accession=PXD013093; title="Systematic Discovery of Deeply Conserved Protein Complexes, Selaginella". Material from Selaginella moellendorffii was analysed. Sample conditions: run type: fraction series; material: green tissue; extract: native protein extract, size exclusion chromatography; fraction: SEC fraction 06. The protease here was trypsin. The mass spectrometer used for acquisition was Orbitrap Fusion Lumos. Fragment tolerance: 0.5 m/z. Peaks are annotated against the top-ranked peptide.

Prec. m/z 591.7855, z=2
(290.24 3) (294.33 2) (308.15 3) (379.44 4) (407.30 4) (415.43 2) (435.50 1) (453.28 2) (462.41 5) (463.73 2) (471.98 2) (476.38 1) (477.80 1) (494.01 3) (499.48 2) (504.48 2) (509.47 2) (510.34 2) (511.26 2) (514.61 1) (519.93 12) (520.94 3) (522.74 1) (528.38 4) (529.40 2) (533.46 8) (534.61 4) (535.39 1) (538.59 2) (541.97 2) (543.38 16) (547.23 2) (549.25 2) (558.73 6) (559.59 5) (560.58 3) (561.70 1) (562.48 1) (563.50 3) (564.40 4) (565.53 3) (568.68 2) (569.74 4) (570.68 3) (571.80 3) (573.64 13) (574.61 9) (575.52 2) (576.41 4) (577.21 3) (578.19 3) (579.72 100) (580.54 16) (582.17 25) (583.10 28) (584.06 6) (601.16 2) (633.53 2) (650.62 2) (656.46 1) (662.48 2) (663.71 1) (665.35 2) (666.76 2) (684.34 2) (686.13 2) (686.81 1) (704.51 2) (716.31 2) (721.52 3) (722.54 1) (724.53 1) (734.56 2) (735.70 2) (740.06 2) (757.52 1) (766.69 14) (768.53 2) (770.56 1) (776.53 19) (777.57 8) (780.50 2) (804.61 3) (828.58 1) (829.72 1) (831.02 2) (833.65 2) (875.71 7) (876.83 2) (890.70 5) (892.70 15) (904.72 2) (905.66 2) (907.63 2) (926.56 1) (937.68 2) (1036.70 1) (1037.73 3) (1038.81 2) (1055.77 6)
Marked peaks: 290.24 b3-H2O, 407.30 b4, 462.41 y4, 519.93 y9(2+), 533.46 y5, 583.10 p-H2O(2+), 662.48 y6, 704.51 b7-NH3, 721.52 b7, 722.54 b7 M+1, 776.53 y7, 777.57 y7 M+1, 780.50 a8
Candidate: GSYVNEASVEK
Confidence: 99%
Calculated monoisotopic mass: 1181.5564 Da
Measured neutral mass: 1181.556 Da
Residues the ladder does not order: G1-S2, Y3-V4, S8-K11